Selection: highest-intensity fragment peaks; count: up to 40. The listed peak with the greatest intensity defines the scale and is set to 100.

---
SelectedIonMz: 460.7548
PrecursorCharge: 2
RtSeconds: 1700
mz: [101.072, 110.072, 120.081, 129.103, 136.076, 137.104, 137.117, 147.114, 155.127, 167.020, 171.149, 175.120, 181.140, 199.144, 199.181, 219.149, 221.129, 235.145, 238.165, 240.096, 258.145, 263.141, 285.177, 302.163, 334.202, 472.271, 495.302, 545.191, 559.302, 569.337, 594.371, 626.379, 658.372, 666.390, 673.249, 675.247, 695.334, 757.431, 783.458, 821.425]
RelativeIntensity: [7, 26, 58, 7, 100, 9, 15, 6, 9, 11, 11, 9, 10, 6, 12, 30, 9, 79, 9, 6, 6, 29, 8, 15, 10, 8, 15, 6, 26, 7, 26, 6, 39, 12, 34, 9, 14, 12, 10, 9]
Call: VYVSGLM(ox)K(+8)
How sure: near certain, 99%
Alternatives: n/a
PTMs: oxidation on M7 and a heavy SILAC label on K8 | Mass error: +2.4 ppm | Matched intensity: 53% | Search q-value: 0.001 | From protein: Adipocyte plasma membrane-associated protein (APMAP, Q9HDC9) | Position in protein: 284-291 | Order not fixed by the main ion series: V1-Y2, G5-L6
What each peak is:
136.076: Y immonium
137.117: y1-H2O
155.127: y1
235.145: a2
238.165: y2-CH4SO
258.145: internal SGL
263.141: b2
302.163: y2
472.271: y4
495.302: y5-CH4SO
559.302: y5
594.371: y6-CH4SO
658.372: y6
757.431: y7-CH4SO

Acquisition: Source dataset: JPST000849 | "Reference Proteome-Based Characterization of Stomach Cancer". Species of origin: Homo sapiens. Conditions of this sample: strain: SNU-16; material: cells; health: stomach cancer; fraction: fraction 6. The peptides come from proteins digested with trypsin. Mass spectrometer: Q Exactive. Fragmentation method: HCD.